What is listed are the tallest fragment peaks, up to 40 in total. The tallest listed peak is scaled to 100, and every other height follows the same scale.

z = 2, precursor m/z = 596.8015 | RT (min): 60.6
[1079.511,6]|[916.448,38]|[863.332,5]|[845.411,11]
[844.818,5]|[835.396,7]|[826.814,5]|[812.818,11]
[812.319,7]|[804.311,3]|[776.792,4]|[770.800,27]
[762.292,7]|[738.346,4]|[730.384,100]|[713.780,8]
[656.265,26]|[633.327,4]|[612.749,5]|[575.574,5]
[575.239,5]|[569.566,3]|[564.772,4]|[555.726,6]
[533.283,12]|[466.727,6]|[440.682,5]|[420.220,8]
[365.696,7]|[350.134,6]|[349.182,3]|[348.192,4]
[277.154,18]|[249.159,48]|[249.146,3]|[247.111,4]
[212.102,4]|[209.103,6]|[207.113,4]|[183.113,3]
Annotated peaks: y3 at 349.182 | y4 at 420.220 | y6 at 633.327 | y7 at 730.384 | y7++ at 365.696 | y8 at 845.411 | y9 at 916.448 | y10 at 1079.511 | b2 at 277.154 | b3 at 348.192 | a2 at 249.159 | int. PN at 212.102 | int. YAD at 350.134
Putative IDs: {"LYADPNVASSR": 0.99}
PTMs: none
Chemical formula: C51H81N15O18
Share of listed intensity explained: 57%
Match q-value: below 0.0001
Protein match: Peptide ABC transporter, periplasmic peptide-binding protein, putative (CT1420, Q8KCJ8)
Species: Chlorobaculum tepidum
Measured neutral mass: 1191.588 Da
Residues whose order the peaks leave open: N6-V7, S9-R11

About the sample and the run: The sample originates from Chlorobaculum tepidum TLS. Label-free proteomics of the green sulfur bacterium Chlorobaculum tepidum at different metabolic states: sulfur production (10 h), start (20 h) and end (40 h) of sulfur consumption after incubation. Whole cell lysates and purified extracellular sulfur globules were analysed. The enzyme used for digestion was trypsin. Fragmentation | HCD.